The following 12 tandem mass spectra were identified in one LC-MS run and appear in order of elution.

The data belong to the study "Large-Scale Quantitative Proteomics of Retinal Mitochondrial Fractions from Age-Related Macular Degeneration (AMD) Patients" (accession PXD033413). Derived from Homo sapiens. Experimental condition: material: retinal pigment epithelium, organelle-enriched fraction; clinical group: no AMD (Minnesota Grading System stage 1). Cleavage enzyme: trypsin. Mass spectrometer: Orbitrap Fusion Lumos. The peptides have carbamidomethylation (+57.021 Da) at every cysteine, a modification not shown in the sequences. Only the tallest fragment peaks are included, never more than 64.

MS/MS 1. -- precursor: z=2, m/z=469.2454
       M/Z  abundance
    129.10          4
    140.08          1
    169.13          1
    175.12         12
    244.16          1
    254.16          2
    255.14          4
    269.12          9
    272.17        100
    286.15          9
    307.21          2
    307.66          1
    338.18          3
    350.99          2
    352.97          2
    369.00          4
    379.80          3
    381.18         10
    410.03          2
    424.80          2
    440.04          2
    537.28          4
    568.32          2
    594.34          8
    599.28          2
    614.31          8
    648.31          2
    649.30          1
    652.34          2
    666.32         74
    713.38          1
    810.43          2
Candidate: ERPPADPR
Estimated probability: 0.90
Not ruled out: nothing close
Modified residues: none; Chemical formula: C39H64N14O13; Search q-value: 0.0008; From protein: Lipolysis-stimulated lipoprotein receptor (LSR, Q86X29); Precursor neutral mass: 936.476 Da
Fragment ions: y1 175.12; y2 272.17; y6 652.34; b2 286.15; b6 666.32; y2-H2O 254.16; y2-NH3 255.14; y5-H2O 537.28; b2-NH3 269.12; b6-H2O 648.31; int(PPAD) 381.18

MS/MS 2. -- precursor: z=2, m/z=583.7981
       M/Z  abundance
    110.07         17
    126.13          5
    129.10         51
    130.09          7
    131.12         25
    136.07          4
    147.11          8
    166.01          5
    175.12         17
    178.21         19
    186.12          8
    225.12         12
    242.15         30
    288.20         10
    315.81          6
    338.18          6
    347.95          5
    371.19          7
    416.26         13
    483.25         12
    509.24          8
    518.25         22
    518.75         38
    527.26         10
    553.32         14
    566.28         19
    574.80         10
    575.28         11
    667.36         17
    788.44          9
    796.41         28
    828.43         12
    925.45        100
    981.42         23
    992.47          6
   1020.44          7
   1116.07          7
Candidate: LQEENHQLR
Estimated probability: 0.99
Not ruled out: nothing close
Modified residues: none; Chemical formula: C48H79N17O17; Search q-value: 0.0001; From protein: RUN and FYVE domain-containing protein 2 (RUFY2, Q8WXA3); Precursor neutral mass: 1165.582 Da
Fragment ions: y1 175.12; y2 288.20; y3 416.26; y4 553.32; y5 667.36; y6 796.41; y7 925.45; y8^2 527.26; b2 242.15; b3 371.19; b8 992.47; y8-H2O^2 518.25; y8-NH3^2 518.75; b2-NH3 225.12; parent-H2O^2 574.80; parent-NH3^2 575.28; immonium H 110.07

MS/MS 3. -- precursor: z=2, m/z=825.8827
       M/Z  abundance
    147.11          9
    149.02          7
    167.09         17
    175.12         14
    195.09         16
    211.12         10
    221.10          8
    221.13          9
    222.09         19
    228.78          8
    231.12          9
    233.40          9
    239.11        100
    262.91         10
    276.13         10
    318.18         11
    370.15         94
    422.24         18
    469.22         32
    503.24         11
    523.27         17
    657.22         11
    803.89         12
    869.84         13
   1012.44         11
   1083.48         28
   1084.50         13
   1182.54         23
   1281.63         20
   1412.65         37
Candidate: THMVVANTMEDFQK
Estimated probability: 0.99
Not ruled out: nothing close
Modified residues: none; Chemical formula: C70H111N19O23S2; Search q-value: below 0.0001; From protein: Bifunctional glutamate/proline--tRNA ligase (EPRS1, P07814); Precursor neutral mass: 1649.751 Da
Fragment ions: y1 147.11; y3 422.24; y8 1012.44; y9 1083.48; y10 1182.54; y11 1281.63; y12 1412.65; b2 239.11; b3 370.15; b4 469.22; b2-H2O 221.10; a2 211.12; int(MV) 231.12; int(FQ) 276.13

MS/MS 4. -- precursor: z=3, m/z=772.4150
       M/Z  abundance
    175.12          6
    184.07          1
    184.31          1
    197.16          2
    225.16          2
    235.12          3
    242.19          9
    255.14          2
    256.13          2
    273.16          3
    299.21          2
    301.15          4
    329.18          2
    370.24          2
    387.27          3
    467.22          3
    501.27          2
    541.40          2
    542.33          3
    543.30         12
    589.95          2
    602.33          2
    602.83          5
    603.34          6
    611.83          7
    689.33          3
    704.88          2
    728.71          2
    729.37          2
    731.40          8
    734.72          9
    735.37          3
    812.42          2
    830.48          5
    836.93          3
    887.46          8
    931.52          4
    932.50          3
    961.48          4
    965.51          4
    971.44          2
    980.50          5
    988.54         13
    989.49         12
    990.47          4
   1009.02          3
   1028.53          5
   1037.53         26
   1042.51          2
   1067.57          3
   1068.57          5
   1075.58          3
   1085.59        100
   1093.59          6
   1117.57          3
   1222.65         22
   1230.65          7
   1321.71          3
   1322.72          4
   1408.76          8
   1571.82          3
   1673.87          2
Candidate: LKGSGVTTYSVHPGTVQSELVR
Estimated probability: 0.99
Not ruled out: nothing close
Modified residues: none; Chemical formula: C101H167N29O33; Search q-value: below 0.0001; From protein: Retinol dehydrogenase 11 (RDH11, Q8TC12); Precursor neutral mass: 2314.223 Da
Fragment ions: y1 175.12; y3 387.27; y5 603.34; y6 731.40; y7 830.48; y8 931.52; y9 988.54; y10 1085.59; y10^2 543.30; y11 1222.65; y11^2 611.83; y13 1408.76; y13^2 704.88; y14 1571.82; y16^2 887.46; y18^2 965.51; y19^2 1009.02; y20^2 1037.53; y21^3 734.72; b2 242.19; b3 299.21; b6 542.33; b11 1093.59; b12 1230.65; y3-NH3 370.24; y10-NH3 1068.57; y11-H2O^2 602.83; y20-H2O^2 1028.53; b2-NH3 225.16; b11-H2O 1075.58; int(HP) 235.12; int(KGS-H2O) 255.14; int(PGT) 256.13; int(KGS) 273.16; int(GSGV) 301.15; int(TVQ) 329.18

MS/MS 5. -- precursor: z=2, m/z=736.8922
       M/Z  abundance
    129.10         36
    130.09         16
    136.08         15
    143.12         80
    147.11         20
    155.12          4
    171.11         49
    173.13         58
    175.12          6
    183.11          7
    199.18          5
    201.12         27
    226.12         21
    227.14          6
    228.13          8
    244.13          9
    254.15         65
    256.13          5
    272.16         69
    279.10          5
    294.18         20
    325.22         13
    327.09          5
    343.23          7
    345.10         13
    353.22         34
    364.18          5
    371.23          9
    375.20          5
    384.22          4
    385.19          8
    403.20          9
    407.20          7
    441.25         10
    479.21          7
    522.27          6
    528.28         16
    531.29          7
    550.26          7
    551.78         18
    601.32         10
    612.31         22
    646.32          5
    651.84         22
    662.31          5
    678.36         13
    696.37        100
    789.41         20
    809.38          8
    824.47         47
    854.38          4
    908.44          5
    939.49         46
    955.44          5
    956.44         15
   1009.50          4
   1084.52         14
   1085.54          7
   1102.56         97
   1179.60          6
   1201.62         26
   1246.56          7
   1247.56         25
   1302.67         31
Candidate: AVTVYDKPASFFK
Estimated probability: 0.99
Not ruled out: nothing close
Modified residues: none; Chemical formula: C71H105N15O19; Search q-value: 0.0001; Precursor neutral mass: 1471.770 Da
Fragment ions: y1 147.11; y2 294.18; y3 441.25; y4 528.28; y6 696.37; y7 824.47; y8 939.49; y9 1102.56; y9^2 551.78; y10 1201.62; y10^2 601.32; y11 1302.67; y11^2 651.84; b2 171.11; b3 272.16; b4 371.23; b11 1179.60; y1-H2O 129.10; y1-NH3 130.09; y6-H2O 678.36; b3-H2O 254.15; b4-H2O 353.22; a2 143.12; a4 343.23; int(VT-CO) 173.13; int(VT-H2O) 183.11; int(VT) 201.12; int(DK) 244.13; int(PAS) 256.13; int(YD) 279.10; int(TVY) 364.18; int(KPAS) 384.22; int(PASF) 403.20; int(YDK) 407.20; int(TVYD) 479.21; int(PASFF) 550.26; immonium Y 136.08

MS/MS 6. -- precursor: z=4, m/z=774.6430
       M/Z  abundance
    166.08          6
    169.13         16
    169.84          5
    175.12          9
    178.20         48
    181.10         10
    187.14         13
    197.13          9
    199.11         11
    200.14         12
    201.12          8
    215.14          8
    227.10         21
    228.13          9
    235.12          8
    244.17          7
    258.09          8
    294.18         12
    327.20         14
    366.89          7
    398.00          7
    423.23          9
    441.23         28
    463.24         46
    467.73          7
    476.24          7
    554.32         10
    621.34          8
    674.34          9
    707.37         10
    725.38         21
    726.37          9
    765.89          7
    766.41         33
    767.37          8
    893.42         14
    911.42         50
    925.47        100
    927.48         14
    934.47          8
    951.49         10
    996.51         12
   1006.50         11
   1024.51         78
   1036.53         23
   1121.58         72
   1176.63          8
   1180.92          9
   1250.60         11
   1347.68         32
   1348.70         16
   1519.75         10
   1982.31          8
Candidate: HSLQSVDSGIPTLEIGNPEPVPCSAVHVR
Estimated probability: 0.90
Not ruled out: nothing close
Modified residues: only the fixed ones; Chemical formula: C133H215N39O44S; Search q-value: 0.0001; From protein: TBC1 domain family member 14 (TBC1D14, Q9P2M4); Precursor neutral mass: 3094.543 Da
Fragment ions: y1 175.12; y8 925.47; y8^2 463.24; y10 1121.58; y12 1347.68; y12^2 674.34; b7 767.37; b9 911.42; b10 1024.51; b20^2 1036.53; b9-H2O 893.42; b10-H2O 1006.50; a10 996.51; int(PV-CO) 169.13; int(PT-H2O) 181.10; int(TL-CO) 187.14; int(PV) 197.13; int(PT) 199.11; int(SL) 201.12; int(TL) 215.14; int(PE) 227.10; int(PC) 258.09; int(PVP) 294.18; int(PEPV) 423.23; int(PTLE) 441.23; int(PTLEI) 554.32

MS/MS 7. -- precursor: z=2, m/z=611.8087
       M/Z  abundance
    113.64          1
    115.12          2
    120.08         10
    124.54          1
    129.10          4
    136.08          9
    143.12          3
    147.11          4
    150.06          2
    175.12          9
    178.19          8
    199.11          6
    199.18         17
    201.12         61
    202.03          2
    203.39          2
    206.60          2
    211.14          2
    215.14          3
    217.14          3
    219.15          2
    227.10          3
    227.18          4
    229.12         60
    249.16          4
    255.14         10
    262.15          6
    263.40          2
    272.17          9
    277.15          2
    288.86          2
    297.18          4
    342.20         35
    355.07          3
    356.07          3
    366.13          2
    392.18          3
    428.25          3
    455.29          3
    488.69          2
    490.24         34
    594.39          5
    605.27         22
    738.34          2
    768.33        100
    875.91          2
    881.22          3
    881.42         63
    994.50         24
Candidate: DLLIYDSMPR
Estimated probability: 0.99
Not ruled out: nothing close
Modified residues: none; Chemical formula: C54H87N13O17S; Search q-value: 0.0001; From protein: Beta-1-syntrophin (SNTB1, Q13884); Precursor neutral mass: 1221.603 Da
Fragment ions: y1 175.12; y2 272.17; y4 490.24; y5 605.27; y6 768.33; y7 881.42; y8 994.50; b2 229.12; b3 342.20; b4 455.29; y2-NH3 255.14; a2 201.12; int(LL-CO) 199.18; int(LL) 227.18; int(IY-CO) 249.16; int(IY) 277.15; int(YDS) 366.13; int(IYD) 392.18; immonium Y 136.08

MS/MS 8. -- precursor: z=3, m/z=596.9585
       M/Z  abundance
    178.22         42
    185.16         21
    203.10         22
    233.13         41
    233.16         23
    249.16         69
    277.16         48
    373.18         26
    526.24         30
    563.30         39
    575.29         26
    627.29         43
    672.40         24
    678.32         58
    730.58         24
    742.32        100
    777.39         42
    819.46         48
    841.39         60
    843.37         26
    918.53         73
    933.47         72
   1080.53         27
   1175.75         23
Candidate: TTLVCPYLVDTGM[+15.9949]FR
Estimated probability: 0.90
Not ruled out: nothing close
Modified residues: oxidation on M13; Chemical formula: C79H125N19O24S2; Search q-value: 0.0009; From protein: Retinol dehydrogenase 10 (RDH10, Q8IZV5); Precursor neutral mass: 1787.854 Da
Fragment ions: y4 526.24; y5 627.29; y6 742.32; y7 841.39; b2 203.10; b5 575.29; y5-CH4SO 563.30; y6-CH4SO 678.32; y7-CH4SO 777.39

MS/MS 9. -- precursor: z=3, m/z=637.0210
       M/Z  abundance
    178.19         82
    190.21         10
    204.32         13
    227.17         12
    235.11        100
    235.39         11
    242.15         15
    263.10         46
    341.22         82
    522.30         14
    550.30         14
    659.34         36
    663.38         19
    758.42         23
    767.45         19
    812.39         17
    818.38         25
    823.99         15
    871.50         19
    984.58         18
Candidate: DFLLGEHLLLVGNQGVGK
Estimated probability: 0.90
Not ruled out: nothing close
Modified residues: none; Chemical formula: C87H141N23O25; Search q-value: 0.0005; From protein: von Willebrand factor A domain-containing protein 8 (VWA8, A3KMH1); Precursor neutral mass: 1908.041 Da
Fragment ions: y7 659.34; y8 758.42; y9 871.50; y10 984.58; y15^2 767.45; y16^2 823.99; b2 263.10; b7 812.39; a2 235.11; int(LL) 227.17

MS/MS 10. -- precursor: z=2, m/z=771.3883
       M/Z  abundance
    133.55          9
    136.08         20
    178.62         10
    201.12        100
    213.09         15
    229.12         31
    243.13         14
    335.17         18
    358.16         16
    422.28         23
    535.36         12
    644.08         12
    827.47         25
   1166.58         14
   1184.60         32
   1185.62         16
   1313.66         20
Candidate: DLEEDLYELFKK
Estimated probability: 0.90
Not ruled out: nothing close
Modified residues: none; Chemical formula: C71H108N14O24; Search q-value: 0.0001; From protein: Phosphatidylinositol 4-kinase type 2-alpha (PI4K2A, Q9BTU6); Precursor neutral mass: 1540.762 Da
Fragment ions: y3 422.28; y4 535.36; y6 827.47; y9 1184.60; y10 1313.66; b2 229.12; b3 358.16; a2 201.12; int(LE) 243.13; immonium Y 136.08

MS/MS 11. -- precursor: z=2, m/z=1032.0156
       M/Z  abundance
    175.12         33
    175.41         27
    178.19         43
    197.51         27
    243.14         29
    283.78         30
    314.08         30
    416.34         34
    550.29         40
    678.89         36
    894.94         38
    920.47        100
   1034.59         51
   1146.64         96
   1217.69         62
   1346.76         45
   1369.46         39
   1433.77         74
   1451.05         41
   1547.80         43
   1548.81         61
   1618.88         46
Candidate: SDLEANSEALIQEIDFLR
Estimated probability: 0.90
Not ruled out: nothing close
Modified residues: none; Chemical formula: C89H143N23O33; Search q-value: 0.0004; Precursor neutral mass: 2062.017 Da
Fragment ions: y1 175.12; y4 550.29; y7 920.47; y9 1146.64; y10 1217.69; y11 1346.76; y12 1433.77; y13 1547.80; y13 isotope 1548.81

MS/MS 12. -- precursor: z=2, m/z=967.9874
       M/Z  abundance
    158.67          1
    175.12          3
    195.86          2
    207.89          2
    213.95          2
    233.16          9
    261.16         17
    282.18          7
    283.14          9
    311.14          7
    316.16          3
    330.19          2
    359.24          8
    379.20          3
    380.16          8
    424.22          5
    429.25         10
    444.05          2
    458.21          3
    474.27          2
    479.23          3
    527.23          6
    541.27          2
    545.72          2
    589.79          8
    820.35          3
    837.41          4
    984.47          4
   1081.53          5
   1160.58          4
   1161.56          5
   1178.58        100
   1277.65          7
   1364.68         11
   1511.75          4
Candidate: IFYFSVPPFAYEDIAR
Estimated probability: 0.99
Not ruled out: nothing close
Modified residues: none; Chemical formula: C96H131N19O24; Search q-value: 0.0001; From protein: GDH/6PGL endoplasmic bifunctional protein (H6PD, O95479); Precursor neutral mass: 1933.960 Da
Fragment ions: y1 175.12; y3 359.24; y7 837.41; y8 984.47; y9 1081.53; y9^2 541.27; y10 1178.58; y10^2 589.79; y11 1277.65; y12 1364.68; y13 1511.75; b2 261.16; b3 424.22; y10-H2O 1160.58; y10-NH3 1161.56; a2 233.16; int(FY-CO) 283.14; int(FY) 311.14; int(PFA) 316.16; int(FYF) 458.21; int(PFAY) 479.23